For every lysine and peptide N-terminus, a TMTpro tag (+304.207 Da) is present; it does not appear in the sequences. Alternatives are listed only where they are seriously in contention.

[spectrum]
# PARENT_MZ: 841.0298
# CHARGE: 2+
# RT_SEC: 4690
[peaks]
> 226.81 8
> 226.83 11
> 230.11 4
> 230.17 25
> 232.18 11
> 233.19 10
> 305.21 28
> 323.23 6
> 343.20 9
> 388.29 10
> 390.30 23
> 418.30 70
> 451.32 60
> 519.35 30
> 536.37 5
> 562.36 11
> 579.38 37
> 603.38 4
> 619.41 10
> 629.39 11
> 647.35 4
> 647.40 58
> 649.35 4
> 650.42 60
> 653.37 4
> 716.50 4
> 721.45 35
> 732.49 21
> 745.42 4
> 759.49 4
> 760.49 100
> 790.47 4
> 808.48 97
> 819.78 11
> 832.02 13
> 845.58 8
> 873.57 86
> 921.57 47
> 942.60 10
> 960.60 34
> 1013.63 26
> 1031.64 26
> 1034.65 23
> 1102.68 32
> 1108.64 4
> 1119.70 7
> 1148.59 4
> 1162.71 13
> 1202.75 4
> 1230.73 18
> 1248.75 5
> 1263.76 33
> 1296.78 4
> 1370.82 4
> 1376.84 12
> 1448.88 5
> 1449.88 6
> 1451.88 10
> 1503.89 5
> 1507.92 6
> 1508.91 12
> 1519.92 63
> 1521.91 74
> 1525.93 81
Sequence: LTQLISAAQK, very strong
Formula: C63[13C]14H135N15[15N]4O21; Matched intensity: 71%; Measured neutral mass: 1680.045 Da; Residues whose order the peaks leave open: none
Peak annotations: 230.11 is internal TQ | 305.21 is cleaved tag | 343.20 is internal TQL | 390.30 is a1 | 418.30 is b1 | 451.32 is y1 | 519.35 is b2 | 562.36 is y2-NH3 | 579.38 is y2 | 619.41 is a3 | 629.39 is b3-H2O | 647.40 is b3 | 650.42 is y3 | 721.45 is y4 | 732.49 is a4 | 760.49 is b4 | 790.47 is y5-H2O | 808.48 is y5 | 832.02 is p-H2O^2 | 845.58 is a5 | 873.57 is b5 | 921.57 is y6 | 942.60 is b6-H2O | 960.60 is b6 | 1013.63 is b7-H2O | 1031.64 is b7 | 1034.65 is y7 | 1102.68 is b8 | 1162.71 is y8 | 1230.73 is b9 | 1263.76 is y9

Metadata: Protease used: trypsin. These spectra were measured on Orbitrap Fusion Lumos.